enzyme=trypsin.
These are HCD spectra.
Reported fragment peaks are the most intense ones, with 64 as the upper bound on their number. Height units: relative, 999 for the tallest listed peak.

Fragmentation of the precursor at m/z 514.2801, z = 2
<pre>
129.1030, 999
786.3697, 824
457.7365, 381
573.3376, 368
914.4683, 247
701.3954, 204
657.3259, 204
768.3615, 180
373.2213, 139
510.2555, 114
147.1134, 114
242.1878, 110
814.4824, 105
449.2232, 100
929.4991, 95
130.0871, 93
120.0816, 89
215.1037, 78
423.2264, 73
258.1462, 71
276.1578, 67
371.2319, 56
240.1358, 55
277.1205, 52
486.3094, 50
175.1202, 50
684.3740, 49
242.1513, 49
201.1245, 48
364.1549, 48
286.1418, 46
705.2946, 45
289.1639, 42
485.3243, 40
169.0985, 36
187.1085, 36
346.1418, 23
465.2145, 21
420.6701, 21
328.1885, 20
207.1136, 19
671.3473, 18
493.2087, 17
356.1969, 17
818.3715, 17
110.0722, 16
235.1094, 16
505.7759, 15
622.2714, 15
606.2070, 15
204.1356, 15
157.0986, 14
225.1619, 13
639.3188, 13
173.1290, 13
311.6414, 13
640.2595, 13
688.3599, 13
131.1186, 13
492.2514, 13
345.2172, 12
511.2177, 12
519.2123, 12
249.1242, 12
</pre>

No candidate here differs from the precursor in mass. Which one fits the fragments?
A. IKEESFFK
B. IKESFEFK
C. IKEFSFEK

C; IKEFSFEK. Ion matches (b and y): 7 for A, 8 for B and 10 for C.

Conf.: 99%
Ions assigned: 129.10 -> y1-H2O, 786.37 -> y6, 457.74 -> y7++, 914.47 -> y7, 657.33 -> y5, 768.36 -> y6-H2O, 510.26 -> y4, 147.11 -> y1, 242.19 -> b2, 449.22 -> y7-NH3++, 130.09 -> y1-NH3, 120.08 -> Imm-F, 423.23 -> y3, 258.15 -> y2-H2O, 276.16 -> y2, 371.23 -> b3, 277.12 -> internal EF, 364.15 -> internal EFS, 346.14 -> internal EFS-H2O, 207.11 -> internal FS-CO, 235.11 -> internal FS, 225.16 -> b2-NH3, 639.32 -> y5-H2O, 492.25 -> y4-H2O, 511.22 -> internal EFSF, 249.12 -> internal EF-CO